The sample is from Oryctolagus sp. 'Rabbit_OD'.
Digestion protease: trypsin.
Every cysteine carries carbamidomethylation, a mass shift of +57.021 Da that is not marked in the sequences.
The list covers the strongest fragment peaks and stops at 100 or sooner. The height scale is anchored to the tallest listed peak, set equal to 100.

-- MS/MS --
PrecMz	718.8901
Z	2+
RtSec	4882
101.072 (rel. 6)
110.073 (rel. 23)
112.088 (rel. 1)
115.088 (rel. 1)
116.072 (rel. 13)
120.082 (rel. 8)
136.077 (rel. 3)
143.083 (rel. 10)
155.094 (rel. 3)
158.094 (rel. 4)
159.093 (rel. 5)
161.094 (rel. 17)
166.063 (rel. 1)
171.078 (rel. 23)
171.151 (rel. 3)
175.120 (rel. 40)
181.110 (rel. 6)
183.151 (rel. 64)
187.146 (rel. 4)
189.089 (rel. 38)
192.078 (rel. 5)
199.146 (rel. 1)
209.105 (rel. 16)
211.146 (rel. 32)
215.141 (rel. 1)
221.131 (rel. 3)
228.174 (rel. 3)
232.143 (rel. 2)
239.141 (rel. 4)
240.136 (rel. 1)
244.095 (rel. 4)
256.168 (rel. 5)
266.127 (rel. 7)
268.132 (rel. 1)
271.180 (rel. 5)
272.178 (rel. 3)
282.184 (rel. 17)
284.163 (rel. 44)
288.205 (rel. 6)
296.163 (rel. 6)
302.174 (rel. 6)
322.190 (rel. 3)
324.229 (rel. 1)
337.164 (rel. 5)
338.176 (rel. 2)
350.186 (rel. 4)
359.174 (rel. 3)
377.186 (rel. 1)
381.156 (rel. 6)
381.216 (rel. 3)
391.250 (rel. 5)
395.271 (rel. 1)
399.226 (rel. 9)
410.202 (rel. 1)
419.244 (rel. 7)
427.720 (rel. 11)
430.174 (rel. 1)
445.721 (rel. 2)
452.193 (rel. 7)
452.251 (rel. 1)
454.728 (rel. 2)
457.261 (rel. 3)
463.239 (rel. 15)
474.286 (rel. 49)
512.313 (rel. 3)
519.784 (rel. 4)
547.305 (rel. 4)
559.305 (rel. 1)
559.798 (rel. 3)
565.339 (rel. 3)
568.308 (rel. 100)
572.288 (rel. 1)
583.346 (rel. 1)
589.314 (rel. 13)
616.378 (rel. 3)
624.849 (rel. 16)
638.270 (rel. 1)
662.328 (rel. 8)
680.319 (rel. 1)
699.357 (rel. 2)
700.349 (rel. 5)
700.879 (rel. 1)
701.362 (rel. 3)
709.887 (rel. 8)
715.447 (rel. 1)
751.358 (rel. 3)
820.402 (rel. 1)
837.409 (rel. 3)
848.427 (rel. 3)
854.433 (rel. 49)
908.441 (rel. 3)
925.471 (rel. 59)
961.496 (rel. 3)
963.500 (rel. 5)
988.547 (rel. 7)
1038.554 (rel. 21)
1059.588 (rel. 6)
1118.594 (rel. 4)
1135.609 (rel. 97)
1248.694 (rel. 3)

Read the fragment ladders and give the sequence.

With a charge of 2+, the precursor at m/z 718.8901 amounts to 1435.766 Da as a neutral molecule.

y-ion ladder, read starting at the C-terminus, from H2O plus a proton (19.018):
y1 175.120: +156.102 = R
y2 288.205: +113.085 = L/I
y3 474.286: +186.081 = W
y4 589.314: +115.028 = D
y6 854.433: +265.119 = maybe H + Q; order not shown
y7 925.471: +71.038 = A
y8 1038.554: +113.083 = L/I
y9 1135.609: +97.055 = P
y10 1248.694: +113.085 = L/I
Spacing between the final y ion and MH+: 188.08 = maybe G + M, or S + T; order not shown

b-ion series, N-terminus onward, starting at 1.007 (a proton):
b2 189.089: +188.082 = maybe G + M, or S + T; order not shown
b3 302.174: +113.085 = L/I
b4 399.226: +97.052 = P
b5 512.313: +113.087 = L/I
b6 583.346: +71.033 = A
b? 963.500: +380.154 = a gap (residues unknown)
Whole peptide (MH+, less water) minus the last b ion: 455.26 = a gap (residues unknown)

Sequence with mass gaps: {188.082}LPLA{265.119}DWLR. Leu and Ile weigh the same, so both are written L.

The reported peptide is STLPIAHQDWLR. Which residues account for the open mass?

Gap 188.082 -> ST (188.080)
Gap 265.119 -> HQ (265.117)
The whole peptide comes to 1435.757 Da, against 1435.766 measured.

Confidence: secure
Explained peaks:
101.072 → immonium Q
110.073 → immonium H
112.088 → immonium R-NH3
158.094 → y_1-NH3
159.093 → immonium W
161.094 → a_2
171.078 → b_2-H2O
175.120 → y_1
181.110 → int(AH-CO)
183.151 → int(LP-CO)
187.146 → int(TL-CO)
189.089 → b_2
209.105 → int(AH)
211.146 → int(LP)
215.141 → int(TL)
244.095 → int(QD)
266.127 → int(HQ)
271.180 → y_2-NH3
282.184 → int(PIA)
284.163 → b_3-H2O
288.205 → y_2
302.174 → b_3
322.190 → int(IAH)
324.229 → int(LPI)
337.164 → int(AHQ)
381.156 → int(HQD)
381.216 → b_4-H2O
395.271 → int(LPIA)
399.226 → b_4
419.244 → int(PIAH)
427.720 → y_6^2
430.174 → int(QDW)
452.193 → int(AHQD)
454.728 → y_7-NH3^2
457.261 → y_3-NH3
463.239 → y_7^2
474.286 → y_3
512.313 → b_5
519.784 → y_8^2
547.305 → int(PIAHQ)
559.305 → y_9-H2O^2
559.798 → y_9-NH3^2
565.339 → b_6-H2O
568.308 → y_9^2
572.288 → y_4-NH3
583.346 → b_6
589.314 → y_4
624.849 → y_10^2
662.328 → int(PIAHQD)
699.357 → y_5-H2O
700.349 → y_5-NH3
709.887 → precursor-H2O^2
837.409 → y_6-NH3
854.433 → y_6
908.441 → y_7-NH3
925.471 → y_7
963.500 → b_9
1038.554 → y_8
1135.609 → y_9
1248.694 → y_10